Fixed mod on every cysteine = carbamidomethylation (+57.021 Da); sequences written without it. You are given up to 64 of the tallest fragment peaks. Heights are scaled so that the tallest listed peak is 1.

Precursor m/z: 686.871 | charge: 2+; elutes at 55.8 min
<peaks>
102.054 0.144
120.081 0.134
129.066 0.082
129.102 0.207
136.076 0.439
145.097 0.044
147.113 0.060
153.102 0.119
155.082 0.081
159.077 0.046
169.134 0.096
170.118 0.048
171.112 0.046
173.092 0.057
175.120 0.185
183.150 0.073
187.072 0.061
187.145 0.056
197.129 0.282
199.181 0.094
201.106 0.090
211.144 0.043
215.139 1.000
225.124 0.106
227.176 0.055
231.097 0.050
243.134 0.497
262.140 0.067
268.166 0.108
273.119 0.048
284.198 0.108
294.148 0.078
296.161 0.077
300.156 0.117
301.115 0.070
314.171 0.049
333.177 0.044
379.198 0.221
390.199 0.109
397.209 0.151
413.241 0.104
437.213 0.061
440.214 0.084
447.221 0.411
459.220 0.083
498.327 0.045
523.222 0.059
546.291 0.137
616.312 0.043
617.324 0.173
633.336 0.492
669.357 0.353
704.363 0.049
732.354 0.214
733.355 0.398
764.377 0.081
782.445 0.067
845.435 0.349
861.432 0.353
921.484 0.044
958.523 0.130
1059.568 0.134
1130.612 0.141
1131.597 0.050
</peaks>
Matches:
1) EIATLLDAVGGADK (99%)
Molecular formula: C59H101N15O22
Monoisotopic mass: 1371.7246 Da
Matched intensity: 53%
Bond coverage: 12 of 13
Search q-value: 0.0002
Protein match: Filament protein A (cfpA, S6A2D1)
Protein positions: 31-44
Stretches of unproven order: E1-I2
Fragment assignments: a2 (215.14), b2 (243.13), y5 (447.22), y9 (845.44), y8 (732.35), y1-H2O (129.10), y7 (617.32), b4-H2O (397.21), a1 (102.05), y12 (1130.61), y6 (546.29), y11 (1059.57), y10 (958.52), internal LDA (300.16), y4 (390.20), b2-H2O (225.12), internal LLDA (413.24), internal LL-CO (199.18), internal GA (129.07), internal AT-H2O (155.08), b3-H2O (296.16), internal GGAD (301.12), y2 (262.14), internal DA (187.07), y1 (147.11), internal AT (173.09), internal LL (227.18), b3 (314.17), internal AV (171.11), internal DA-CO (159.08), internal AT-CO (145.10), y3 (333.18)
Likely co-fragmented peptide: IKGEEFVTEYPMPVFDR, charge 3, m/z 686.34; its peaks: y1 (175.12), y3 (437.21), y5 (633.34), b6 (704.36), y6 (764.38), y7 (861.43)

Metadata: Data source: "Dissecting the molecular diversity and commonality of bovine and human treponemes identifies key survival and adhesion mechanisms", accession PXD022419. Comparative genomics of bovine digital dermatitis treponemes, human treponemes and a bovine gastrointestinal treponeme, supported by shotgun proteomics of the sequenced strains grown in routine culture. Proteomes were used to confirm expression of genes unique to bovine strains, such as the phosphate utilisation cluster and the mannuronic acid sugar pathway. Sample details: organism: Treponema pedis; material: cell pellet. Proteolysis: trypsin. Instrument for these spectra: Q Exactive.